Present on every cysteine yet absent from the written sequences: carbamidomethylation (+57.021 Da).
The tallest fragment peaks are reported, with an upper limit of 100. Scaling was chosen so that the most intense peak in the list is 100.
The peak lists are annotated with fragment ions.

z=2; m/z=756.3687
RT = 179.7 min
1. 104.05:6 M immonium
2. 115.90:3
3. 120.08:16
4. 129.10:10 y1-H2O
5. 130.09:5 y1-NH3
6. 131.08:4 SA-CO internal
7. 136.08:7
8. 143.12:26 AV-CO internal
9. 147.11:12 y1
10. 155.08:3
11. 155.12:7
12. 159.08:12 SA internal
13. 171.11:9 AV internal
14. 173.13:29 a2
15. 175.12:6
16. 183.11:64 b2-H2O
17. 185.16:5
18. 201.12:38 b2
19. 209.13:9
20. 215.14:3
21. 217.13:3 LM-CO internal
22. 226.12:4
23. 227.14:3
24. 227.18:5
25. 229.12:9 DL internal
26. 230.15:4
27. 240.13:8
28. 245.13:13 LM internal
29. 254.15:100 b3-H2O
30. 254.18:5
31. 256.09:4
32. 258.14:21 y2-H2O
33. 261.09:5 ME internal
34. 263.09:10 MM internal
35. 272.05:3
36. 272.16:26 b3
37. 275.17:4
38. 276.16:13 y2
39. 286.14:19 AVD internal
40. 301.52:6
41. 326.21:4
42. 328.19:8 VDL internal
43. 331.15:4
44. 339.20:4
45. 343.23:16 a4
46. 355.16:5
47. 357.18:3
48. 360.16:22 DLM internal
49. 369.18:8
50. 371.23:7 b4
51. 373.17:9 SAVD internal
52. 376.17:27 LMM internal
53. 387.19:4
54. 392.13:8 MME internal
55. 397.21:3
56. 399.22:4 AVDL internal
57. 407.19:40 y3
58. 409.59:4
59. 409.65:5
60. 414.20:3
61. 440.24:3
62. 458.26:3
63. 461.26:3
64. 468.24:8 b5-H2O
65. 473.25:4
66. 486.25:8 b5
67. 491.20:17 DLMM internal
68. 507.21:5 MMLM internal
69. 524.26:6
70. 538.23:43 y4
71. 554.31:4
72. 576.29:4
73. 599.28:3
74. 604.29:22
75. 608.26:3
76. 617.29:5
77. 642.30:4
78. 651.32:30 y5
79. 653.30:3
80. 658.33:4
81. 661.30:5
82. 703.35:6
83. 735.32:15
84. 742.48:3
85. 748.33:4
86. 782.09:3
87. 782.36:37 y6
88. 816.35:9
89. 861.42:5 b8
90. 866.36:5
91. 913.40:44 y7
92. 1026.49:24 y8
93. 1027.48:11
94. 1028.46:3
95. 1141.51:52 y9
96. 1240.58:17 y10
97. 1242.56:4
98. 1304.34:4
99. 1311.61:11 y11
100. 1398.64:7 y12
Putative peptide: LSAVDLMMLMMEK (confidence 99%)
PTMs: none
Theoretical neutral mass: 1510.7268 Da
Mass error: -2.6 ppm
Backbone bonds with an ion: 12 of 12
Residues the ladder does not order: none

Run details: Source organism: Dreissena rostriformis bugensis. Conditions of this sample: material: digestive gland. Protease: trypsin. Which instrument? Q Exactive HF-X.